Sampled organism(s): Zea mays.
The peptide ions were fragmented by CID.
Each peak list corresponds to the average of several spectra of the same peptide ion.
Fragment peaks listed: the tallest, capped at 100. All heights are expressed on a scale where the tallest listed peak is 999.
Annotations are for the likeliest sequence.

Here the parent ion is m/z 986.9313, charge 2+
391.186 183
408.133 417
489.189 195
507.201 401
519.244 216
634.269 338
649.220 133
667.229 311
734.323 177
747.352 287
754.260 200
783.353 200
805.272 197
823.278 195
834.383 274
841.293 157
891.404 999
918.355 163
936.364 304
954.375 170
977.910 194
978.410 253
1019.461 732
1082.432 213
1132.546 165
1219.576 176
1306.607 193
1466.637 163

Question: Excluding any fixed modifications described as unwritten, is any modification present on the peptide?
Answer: Yes. Reportable: carbamidomethylation on C5.

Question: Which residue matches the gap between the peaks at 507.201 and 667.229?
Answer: The match is cysteine (C) with carbamidomethylation: gap 160.028, residue mass 160.031.

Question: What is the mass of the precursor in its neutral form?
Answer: By the relation M = (m/z − 1.00728) × 2, M is 1971.848 Da.

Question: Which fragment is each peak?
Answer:
391.186,y3+
408.133,b3+
489.189,b4-H2O+
507.201,b4+
519.244,y4+
634.269,y5+
649.220,b5-H2O+
667.229,b5+
747.352,y6+
754.260,b6+
783.353,y14++
823.278,b7-H2O+
834.383,y7+
841.293,b7+
891.404,y8+
936.364,b8-H2O+
954.375,b8+
977.910,precursor-H2O++
978.410,precursor-NH3++
1019.461,y9+
1082.432,b9+
1132.546,y10+
1219.576,y11+
1306.607,y12+
1466.637,y13+

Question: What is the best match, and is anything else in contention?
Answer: {"EDYVC[Carbamidomethyl]SSIQGSLDQSER": "secure"}

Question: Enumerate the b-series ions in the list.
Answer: b3, b4, b5, b6, b7, b8 and b9.

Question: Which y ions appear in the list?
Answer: y3, y4, y5, y6, y7, y8, y9, y10, y11, y12, y13 and y14.

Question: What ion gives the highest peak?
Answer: The peak at m/z 891.404 is y8+: the last 8 residues (GSLDQSER), charge 1+.

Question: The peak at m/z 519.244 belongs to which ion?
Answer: The ion at m/z 519.244 is y4+, corresponding to the last 4 residues (QSER), charge 1+.